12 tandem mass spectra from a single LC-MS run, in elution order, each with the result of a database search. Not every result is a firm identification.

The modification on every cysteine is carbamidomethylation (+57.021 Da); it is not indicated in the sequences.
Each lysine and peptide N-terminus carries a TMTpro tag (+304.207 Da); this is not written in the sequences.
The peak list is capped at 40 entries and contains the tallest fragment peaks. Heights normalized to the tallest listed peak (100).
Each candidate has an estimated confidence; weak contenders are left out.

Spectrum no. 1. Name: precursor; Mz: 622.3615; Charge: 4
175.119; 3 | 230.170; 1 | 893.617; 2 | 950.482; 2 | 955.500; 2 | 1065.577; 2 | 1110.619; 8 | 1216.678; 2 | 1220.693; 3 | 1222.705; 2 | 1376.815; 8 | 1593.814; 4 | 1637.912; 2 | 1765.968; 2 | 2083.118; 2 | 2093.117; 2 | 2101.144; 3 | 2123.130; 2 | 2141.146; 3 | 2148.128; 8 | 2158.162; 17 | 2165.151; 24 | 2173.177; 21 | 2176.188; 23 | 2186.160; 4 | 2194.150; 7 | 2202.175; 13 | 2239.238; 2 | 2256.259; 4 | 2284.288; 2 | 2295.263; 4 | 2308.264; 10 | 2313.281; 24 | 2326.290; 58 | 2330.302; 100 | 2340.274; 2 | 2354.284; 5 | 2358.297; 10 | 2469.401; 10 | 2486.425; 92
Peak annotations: y1 at 175.119, b2 at 893.617, y7 at 1110.619, b7 at 1376.815, y12 at 1593.814, b10 at 1637.912, b11 at 1765.968, precursor at 2486.425
Peptide call: KRPAAEDSSSQNKR (fairly high)

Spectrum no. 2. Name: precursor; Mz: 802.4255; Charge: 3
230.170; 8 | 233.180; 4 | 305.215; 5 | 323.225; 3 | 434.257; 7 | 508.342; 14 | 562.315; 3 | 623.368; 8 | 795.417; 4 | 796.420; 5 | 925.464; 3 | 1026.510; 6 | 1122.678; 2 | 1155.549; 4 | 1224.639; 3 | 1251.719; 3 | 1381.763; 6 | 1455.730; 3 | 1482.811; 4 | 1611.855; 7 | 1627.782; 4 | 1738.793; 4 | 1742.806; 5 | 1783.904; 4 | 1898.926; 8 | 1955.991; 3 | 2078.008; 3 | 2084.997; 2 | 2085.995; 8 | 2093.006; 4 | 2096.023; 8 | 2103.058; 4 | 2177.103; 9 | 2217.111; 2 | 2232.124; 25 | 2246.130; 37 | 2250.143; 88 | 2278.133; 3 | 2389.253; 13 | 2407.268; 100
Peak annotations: tag ion at 305.215, b1 at 434.257, y2 at 508.342, b2 at 562.315, y3 at 623.368, y5 at 795.417, precursor-18^3+ at 796.420, b4 at 1122.678, b5 at 1251.719
Peptide call: EQQKEETEGDDGK (fairly high)

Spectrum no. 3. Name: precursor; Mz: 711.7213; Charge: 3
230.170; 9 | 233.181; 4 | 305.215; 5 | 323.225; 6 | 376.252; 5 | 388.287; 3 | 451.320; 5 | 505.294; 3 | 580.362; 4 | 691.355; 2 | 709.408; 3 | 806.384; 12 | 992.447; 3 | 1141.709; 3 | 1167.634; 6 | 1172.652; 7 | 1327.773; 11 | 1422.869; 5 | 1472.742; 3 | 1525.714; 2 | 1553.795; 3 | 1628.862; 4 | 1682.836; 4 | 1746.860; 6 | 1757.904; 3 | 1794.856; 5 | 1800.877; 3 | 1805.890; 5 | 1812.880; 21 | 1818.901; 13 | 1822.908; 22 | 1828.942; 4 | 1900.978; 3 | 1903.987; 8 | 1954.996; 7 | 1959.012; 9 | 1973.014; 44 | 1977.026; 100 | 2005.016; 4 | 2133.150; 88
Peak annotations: tag ion at 305.215, b1 at 376.252, y1 at 451.320, b2 at 505.294, y2 at 580.362, b4 at 691.355, y3 at 709.408, b5 at 806.384, b7 at 992.447, y4 at 1141.709, y6 at 1327.773, b9 at 1553.795, y9 at 1628.862, b10 at 1682.836, y10 at 1757.904, precursor at 2133.150
Peptide call: AEGEDGEKEEK (fairly high)

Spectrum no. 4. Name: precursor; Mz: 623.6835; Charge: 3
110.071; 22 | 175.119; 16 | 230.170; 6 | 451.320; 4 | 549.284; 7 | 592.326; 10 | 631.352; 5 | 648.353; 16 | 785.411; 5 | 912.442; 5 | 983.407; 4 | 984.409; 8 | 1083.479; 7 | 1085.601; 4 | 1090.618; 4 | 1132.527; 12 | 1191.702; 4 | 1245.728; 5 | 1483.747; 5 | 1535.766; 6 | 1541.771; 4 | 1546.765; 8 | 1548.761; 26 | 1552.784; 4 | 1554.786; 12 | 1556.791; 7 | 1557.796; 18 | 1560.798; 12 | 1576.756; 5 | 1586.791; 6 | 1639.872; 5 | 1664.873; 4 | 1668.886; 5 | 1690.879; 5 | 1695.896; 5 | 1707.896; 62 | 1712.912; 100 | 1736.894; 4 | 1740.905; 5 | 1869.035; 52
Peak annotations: no ion series assigned
Peptide call: none found

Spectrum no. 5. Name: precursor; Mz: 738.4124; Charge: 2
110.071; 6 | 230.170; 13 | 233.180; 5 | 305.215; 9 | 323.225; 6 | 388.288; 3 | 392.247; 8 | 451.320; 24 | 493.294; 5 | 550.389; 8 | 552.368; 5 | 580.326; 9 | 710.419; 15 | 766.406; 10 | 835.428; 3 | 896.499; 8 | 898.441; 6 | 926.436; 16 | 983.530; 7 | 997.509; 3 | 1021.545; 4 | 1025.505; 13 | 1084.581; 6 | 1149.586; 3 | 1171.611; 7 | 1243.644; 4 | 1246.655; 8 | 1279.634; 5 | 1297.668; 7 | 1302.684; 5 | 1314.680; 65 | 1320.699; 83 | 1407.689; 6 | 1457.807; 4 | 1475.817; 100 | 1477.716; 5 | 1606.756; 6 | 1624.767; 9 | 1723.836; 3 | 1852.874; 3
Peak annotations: tag ion at 305.215, b1 at 392.247, y1 at 451.320, b2 at 493.294, y2 at 550.389, b3 at 580.326, y3 at 710.419, b4 at 766.406, y4 at 896.499, a5 at 898.441, b5 at 926.436, y5 at 983.530, a6 at 997.509, b6 at 1025.505, y6 at 1084.581, precursor at 1475.817
Peptide call: STSWCVK (high)

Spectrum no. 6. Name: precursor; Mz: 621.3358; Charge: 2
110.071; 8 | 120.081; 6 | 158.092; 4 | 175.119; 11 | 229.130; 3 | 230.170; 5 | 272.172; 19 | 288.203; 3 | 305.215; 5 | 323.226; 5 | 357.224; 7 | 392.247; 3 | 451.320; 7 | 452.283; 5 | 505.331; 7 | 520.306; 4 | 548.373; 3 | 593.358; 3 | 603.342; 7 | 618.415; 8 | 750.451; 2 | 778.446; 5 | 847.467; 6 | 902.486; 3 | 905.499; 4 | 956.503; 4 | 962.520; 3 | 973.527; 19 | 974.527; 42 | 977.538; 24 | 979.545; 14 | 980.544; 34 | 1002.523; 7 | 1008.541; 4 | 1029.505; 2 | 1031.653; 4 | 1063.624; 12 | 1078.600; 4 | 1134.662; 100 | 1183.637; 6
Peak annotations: no ion series assigned
Peptide call: no peptide assigned

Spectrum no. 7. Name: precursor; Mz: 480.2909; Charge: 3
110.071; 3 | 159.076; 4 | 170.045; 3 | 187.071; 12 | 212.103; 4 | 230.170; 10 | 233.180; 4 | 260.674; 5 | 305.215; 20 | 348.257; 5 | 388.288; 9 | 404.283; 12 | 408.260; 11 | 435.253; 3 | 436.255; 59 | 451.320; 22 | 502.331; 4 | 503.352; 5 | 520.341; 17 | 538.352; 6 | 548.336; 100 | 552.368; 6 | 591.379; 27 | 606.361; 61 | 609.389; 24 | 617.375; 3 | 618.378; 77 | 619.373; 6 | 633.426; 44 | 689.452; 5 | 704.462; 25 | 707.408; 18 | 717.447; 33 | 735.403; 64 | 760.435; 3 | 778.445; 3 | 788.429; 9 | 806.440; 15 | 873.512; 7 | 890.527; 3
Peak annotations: tag ion at 305.215, a1 at 408.260, b1 at 436.255, y1 at 451.320, b5 at 760.435
Peptide call: MAPVGVEK (fairly high)

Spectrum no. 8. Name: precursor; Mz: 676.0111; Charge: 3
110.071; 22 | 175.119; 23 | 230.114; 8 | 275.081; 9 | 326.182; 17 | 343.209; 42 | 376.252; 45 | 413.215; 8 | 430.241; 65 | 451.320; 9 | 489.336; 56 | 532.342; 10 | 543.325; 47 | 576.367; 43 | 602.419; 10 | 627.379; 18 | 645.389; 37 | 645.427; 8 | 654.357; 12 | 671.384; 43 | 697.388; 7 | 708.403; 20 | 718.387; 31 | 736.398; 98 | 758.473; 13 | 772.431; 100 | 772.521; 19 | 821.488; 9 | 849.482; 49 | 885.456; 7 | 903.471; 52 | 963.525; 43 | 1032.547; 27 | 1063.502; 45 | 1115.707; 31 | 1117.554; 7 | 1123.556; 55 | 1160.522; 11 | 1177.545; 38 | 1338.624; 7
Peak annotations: y1 at 175.119, int(TQ) at 230.114, int(NC) at 275.081, y3-17 at 326.182, y3 at 343.209, b1 at 376.252, y4-17 at 413.215, y4 at 430.241, b2 at 489.336, y5 at 543.325, b3 at 576.367, y6-17 at 654.357, y6 at 671.384, a4 at 708.403, b4-18 at 718.387, b4 at 736.398, y7 at 772.431, a5 at 821.488, b5 at 849.482, y8-18 at 885.456, y8 at 903.471, b6 at 963.525, y9 at 1063.502, b7 at 1123.556, y10-17 at 1160.522, y10 at 1177.545, b9-17 at 1338.624
Peptide call: AISCLNCMTQLSPAR (high)

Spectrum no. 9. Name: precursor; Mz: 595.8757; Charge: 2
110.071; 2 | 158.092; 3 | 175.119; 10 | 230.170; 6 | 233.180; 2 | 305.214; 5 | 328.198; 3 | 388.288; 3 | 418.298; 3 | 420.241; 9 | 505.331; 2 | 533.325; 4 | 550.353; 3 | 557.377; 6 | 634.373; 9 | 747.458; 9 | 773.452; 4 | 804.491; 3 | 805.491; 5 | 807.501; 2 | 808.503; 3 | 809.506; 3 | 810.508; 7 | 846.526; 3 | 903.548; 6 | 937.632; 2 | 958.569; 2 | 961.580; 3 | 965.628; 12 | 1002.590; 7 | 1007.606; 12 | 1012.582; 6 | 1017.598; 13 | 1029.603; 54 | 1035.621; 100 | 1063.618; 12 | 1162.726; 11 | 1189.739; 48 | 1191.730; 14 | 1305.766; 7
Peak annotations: y1-17 at 158.092, y1 at 175.119, tag ion at 305.214, y3-17 at 328.198, b1 at 418.298, b2 at 505.331, y5 at 557.377, b3 at 634.373, b4 at 747.458, y7 at 773.452, b5 at 846.526, b6 at 903.548
Peptide call: LSEIVGLR (fairly high)

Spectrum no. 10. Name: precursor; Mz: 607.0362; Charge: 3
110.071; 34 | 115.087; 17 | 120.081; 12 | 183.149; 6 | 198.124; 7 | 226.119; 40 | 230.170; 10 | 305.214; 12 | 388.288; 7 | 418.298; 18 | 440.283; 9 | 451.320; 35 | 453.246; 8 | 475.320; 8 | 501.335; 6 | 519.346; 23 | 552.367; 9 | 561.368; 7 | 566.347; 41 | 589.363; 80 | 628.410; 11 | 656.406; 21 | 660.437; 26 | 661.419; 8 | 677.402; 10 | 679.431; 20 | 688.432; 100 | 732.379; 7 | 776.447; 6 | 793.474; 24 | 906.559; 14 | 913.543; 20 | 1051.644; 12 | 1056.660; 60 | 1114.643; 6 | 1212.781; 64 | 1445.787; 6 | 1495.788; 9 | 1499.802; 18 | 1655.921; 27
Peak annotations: int(PQ-28) at 198.124, int(PQ) at 226.119, tag ion at 305.214, b1 at 418.298, y1 at 451.320, int(PQLN) at 453.246, b2 at 475.320, a3 at 561.368, y2 at 566.347, b3 at 589.363, a4 at 660.437, y3-18 at 661.419, y3 at 679.431, b4 at 688.432, y4-17 at 776.447, y4 at 793.474, y5 at 906.559, b6 at 913.543, y7-17 at 1114.643
Peptide call: LGNVPQLNLDK (high)

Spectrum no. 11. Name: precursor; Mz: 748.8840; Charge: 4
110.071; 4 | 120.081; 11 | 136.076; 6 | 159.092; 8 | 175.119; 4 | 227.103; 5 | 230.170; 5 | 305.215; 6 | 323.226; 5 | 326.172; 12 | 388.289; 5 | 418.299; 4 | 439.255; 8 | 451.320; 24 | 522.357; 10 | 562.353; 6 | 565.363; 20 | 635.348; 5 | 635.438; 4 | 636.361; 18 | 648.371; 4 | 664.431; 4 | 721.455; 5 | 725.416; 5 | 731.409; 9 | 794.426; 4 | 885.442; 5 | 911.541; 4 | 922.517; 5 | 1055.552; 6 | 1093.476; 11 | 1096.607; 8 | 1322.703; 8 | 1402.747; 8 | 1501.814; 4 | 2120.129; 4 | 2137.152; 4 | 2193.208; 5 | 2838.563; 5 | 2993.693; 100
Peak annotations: imm. Y at 136.076, imm. W at 159.092, tag ion at 305.215, y1 at 451.320, b3 at 562.353, b4 at 725.416, b5 at 885.442, b7 at 1055.552
Peptide call: GSIYCVAWSPCGQLLATGSNDK (low)

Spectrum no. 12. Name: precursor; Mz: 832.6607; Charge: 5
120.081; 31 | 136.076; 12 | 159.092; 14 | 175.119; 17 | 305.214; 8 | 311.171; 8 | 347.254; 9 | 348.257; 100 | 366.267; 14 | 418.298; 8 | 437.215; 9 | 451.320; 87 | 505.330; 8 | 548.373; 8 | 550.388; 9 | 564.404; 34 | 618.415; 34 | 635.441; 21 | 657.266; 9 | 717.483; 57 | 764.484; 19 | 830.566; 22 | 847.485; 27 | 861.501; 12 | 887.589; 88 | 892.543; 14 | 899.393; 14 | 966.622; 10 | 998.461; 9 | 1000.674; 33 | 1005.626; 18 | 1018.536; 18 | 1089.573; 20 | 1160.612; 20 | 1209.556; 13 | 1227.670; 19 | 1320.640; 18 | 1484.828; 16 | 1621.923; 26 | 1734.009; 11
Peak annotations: tag ion at 305.214, b1 at 418.298, y1 at 451.320, y2 at 550.388, b6 at 847.485, b12 at 1484.828
Peptide call: LAETGAPLLEQGMIVGQLSLADALIIGNCNNQVK (low)

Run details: The sample analysed here came from Rattus norvegicus. Experimental condition: material: hippocampus; time: young adult (8 weeks old at start); tmt mix: ethanol gavage and water gavage rats; fraction: 12. Proteolysis was carried out with trypsin. The instrument used was Q Exactive HF.